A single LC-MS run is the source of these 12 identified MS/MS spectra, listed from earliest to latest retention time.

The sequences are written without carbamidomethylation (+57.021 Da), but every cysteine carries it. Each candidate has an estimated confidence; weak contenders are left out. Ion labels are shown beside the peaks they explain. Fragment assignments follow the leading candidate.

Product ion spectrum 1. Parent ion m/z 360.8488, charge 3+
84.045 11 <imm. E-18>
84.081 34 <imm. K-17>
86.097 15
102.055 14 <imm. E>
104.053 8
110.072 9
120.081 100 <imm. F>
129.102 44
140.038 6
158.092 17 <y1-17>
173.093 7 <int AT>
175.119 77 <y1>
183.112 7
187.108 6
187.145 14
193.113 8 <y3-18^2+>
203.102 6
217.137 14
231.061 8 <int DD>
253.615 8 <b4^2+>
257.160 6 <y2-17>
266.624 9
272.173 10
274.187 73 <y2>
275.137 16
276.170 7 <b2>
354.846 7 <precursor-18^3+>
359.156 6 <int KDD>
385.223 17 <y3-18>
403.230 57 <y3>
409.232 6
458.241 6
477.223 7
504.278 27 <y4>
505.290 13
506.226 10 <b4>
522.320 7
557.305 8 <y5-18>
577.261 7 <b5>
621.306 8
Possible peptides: {"FKDDATEVR": 0.98}
Modifications: none
Molecular formula: C46H73N13O17
Bond coverage: 6 of 8
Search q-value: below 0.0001
Taxon: Frankia alni
Precursor neutral mass: 1079.525 Da

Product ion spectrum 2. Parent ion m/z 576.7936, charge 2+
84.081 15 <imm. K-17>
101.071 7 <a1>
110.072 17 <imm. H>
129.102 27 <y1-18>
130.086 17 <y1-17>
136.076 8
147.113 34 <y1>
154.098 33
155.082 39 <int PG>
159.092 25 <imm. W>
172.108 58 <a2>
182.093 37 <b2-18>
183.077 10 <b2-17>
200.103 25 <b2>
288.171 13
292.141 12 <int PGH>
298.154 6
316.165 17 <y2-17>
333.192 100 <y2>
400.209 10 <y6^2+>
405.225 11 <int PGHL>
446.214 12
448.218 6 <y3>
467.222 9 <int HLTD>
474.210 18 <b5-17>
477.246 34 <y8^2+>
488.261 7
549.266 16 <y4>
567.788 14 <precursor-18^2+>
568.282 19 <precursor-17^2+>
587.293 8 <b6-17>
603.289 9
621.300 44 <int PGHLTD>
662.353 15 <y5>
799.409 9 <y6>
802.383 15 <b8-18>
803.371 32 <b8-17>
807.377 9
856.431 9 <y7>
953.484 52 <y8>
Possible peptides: {"QAPGHLTDWK": 0.99}
Modifications: none
Molecular formula: C52H77N15O15
Bond coverage: 8 of 9
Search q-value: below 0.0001
Taxon: Frankia alni
Precursor neutral mass: 1151.573 Da

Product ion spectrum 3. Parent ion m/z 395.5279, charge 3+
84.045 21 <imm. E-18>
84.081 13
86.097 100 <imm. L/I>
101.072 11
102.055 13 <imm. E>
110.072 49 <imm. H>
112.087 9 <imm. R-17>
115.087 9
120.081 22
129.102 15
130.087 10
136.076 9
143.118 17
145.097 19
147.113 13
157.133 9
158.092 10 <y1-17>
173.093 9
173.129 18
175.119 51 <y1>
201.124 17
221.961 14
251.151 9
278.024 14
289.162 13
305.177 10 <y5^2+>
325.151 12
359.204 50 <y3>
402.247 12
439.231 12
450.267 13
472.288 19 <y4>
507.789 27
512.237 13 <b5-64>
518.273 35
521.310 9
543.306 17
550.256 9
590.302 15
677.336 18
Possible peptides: {"M(ox)AEDLHLPSR": 0.90}
Modifications: oxidation on M1
Molecular formula: C49H81N15O17S
Bond coverage: 4 of 9
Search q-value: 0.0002
Taxon: Frankia alni
Precursor neutral mass: 1183.562 Da

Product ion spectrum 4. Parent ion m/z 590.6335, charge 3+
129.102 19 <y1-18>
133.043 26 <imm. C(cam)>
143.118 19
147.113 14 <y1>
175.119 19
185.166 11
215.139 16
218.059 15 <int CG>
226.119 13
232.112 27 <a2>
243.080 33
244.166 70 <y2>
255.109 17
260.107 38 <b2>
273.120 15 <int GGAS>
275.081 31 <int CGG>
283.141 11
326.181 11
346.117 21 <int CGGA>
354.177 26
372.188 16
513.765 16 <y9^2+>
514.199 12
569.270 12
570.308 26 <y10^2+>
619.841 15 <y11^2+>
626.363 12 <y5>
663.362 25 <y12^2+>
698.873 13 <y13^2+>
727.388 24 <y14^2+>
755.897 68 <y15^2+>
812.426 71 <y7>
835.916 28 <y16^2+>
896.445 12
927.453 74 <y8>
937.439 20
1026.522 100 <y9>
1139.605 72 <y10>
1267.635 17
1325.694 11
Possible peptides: {"VCGGASVIVDGERPEPK": 0.99}
Modifications: only the fixed ones
Molecular formula: C74H124N22O26S
Bond coverage: 13 of 16
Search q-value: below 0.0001
Taxon: Frankia alni
Precursor neutral mass: 1768.879 Da

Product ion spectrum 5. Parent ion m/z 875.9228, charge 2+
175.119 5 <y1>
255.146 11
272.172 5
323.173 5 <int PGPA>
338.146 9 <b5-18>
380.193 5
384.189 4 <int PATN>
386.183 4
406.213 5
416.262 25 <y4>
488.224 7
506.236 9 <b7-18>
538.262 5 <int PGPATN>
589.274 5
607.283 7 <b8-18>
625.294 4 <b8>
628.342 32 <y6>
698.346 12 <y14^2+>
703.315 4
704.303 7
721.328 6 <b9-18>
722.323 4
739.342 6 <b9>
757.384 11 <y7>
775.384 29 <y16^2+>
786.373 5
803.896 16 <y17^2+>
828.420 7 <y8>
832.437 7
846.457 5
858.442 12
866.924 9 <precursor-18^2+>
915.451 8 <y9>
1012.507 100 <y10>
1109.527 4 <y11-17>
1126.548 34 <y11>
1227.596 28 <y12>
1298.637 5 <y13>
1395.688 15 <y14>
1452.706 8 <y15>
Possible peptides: {"GSGPGPATNPSAEPDGLAR": 0.99}
Modifications: none
Molecular formula: C72H115N23O28
Bond coverage: 14 of 18
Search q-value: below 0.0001
Taxon: Frankia alni
Precursor neutral mass: 1749.831 Da

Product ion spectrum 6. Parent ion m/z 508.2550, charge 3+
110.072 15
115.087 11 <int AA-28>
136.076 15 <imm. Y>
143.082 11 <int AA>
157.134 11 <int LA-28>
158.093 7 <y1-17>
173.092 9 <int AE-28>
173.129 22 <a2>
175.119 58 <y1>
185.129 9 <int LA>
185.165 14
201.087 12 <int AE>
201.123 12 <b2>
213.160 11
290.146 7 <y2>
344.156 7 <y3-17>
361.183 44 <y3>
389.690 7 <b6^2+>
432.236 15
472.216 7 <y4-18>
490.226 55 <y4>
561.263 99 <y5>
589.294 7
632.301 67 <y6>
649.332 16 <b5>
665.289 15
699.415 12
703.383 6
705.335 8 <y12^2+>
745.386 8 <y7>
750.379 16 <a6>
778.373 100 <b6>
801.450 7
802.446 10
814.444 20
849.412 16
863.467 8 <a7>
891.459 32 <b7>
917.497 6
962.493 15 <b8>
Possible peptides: {"LSRYEELAAEADR": 0.99}
Modifications: none
Molecular formula: C64H103N19O24
Bond coverage: 10 of 12
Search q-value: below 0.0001
Taxon: Frankia alni
Precursor neutral mass: 1521.743 Da

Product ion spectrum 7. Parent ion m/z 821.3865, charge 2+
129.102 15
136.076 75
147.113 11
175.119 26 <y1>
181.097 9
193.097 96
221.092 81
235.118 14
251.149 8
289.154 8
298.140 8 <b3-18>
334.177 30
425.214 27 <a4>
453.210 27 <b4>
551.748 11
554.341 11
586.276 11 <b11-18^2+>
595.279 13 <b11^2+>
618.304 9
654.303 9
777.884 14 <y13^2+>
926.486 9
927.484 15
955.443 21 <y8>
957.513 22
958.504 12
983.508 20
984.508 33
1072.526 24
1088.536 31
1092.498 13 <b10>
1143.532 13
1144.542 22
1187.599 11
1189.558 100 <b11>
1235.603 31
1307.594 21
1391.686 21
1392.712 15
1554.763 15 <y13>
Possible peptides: {"SDLHPHGFSNPMFR": 0.90}
Modifications: none
Molecular formula: C73H104N22O20S
Bond coverage: 6 of 13
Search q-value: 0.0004
Taxon: Frankia alni
Precursor neutral mass: 1640.758 Da

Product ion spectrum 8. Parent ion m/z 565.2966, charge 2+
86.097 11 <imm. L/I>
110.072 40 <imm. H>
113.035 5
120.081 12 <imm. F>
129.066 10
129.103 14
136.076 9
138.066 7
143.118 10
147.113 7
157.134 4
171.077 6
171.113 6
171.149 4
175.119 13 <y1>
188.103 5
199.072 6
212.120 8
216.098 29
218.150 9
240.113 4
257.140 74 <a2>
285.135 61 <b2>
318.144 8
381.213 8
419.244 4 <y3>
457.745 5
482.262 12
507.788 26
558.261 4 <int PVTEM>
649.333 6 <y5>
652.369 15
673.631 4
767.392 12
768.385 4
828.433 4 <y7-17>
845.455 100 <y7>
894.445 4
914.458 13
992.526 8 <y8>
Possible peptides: {"HFPVTEMIR": 0.99}
Modifications: none
Molecular formula: C51H80N14O13S
Bond coverage: 5 of 8
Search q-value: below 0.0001
Taxon: Frankia alni
Precursor neutral mass: 1128.579 Da
Likely also present: TNFDGITYAK/2 at m/z 565.28, with y1 147.113 | b2 216.098 | y2 218.150 | y3 381.213 | y4 482.262 | y6 652.369 | y7 767.392 | y8 914.458

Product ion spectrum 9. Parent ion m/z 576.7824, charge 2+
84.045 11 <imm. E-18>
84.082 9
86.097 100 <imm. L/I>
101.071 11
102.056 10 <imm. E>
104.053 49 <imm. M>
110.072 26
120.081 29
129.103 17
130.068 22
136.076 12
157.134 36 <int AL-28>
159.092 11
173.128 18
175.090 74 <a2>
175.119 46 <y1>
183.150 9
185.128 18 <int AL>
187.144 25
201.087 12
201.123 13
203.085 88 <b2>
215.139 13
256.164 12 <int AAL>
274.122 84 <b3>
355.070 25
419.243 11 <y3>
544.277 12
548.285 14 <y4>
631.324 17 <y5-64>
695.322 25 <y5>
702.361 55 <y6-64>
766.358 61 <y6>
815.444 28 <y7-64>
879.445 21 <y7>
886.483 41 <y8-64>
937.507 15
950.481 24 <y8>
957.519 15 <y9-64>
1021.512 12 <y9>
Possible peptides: {"MAALAM(ox)EMLR": 0.99}
Modifications: oxidation on M6
Molecular formula: C47H85N13O14S3
Bond coverage: 8 of 9
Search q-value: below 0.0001
Taxon: Frankia alni
Precursor neutral mass: 1151.550 Da

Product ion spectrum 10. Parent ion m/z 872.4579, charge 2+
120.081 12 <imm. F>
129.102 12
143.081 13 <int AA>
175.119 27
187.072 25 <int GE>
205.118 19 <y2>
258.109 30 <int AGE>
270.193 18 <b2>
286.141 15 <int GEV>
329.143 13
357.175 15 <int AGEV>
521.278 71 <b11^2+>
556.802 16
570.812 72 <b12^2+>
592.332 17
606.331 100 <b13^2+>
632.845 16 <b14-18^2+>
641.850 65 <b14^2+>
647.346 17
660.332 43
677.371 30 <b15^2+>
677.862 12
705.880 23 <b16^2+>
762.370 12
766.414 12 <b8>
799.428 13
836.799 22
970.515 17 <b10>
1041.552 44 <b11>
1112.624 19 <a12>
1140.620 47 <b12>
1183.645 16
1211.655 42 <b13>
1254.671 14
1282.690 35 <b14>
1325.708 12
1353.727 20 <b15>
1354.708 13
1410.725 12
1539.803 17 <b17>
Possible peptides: {"RLPSGPSAGFAVAAAGEVS": 0.99}
Modifications: none
Molecular formula: C76H122N22O25
Bond coverage: 10 of 18
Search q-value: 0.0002
Taxon: Frankia alni
Precursor neutral mass: 1742.901 Da

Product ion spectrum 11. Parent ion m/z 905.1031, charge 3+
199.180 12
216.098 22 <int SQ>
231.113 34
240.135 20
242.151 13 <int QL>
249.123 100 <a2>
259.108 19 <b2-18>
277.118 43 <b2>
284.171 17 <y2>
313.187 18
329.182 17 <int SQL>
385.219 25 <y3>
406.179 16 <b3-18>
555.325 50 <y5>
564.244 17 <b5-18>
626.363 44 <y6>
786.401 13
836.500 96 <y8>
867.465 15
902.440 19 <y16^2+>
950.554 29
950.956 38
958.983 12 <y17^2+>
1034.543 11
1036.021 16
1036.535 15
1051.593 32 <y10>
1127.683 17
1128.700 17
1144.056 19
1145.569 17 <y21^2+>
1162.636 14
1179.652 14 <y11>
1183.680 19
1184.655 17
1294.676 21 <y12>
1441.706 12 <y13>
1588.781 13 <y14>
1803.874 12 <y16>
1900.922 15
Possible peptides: {"EFFGTSQLSQFM(ox)DQTNPLAGLTHK": 0.99}
Modifications: oxidation on M12
Molecular formula: C120H181N31O39S
Bond coverage: 14 of 23
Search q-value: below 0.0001
Taxon: Frankia alni
Precursor neutral mass: 2712.287 Da

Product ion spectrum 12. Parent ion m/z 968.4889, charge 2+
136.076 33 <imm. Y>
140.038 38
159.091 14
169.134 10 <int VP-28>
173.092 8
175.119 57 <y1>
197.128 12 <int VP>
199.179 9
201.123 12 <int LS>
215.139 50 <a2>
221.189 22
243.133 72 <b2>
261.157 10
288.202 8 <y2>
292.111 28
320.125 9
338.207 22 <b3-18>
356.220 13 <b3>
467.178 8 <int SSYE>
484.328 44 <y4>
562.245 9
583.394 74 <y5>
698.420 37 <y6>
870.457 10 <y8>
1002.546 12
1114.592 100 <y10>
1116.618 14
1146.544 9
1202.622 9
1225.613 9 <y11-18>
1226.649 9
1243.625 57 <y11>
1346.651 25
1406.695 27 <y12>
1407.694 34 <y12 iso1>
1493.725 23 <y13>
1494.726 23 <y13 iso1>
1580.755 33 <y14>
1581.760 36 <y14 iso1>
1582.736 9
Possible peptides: {"ELLSSYEFPGDDVPVIR": 0.99}
Modifications: none
Molecular formula: C88H134N20O29
Bond coverage: 12 of 16
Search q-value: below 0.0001
Taxon: Frankia alni
Precursor neutral mass: 1934.963 Da

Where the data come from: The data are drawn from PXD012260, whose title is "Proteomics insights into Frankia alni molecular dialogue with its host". Sample: Frankia alni ACN14a. Sample details: strain: ACN14a. Protein cleavage by trypsin. Recorded on Q Exactive.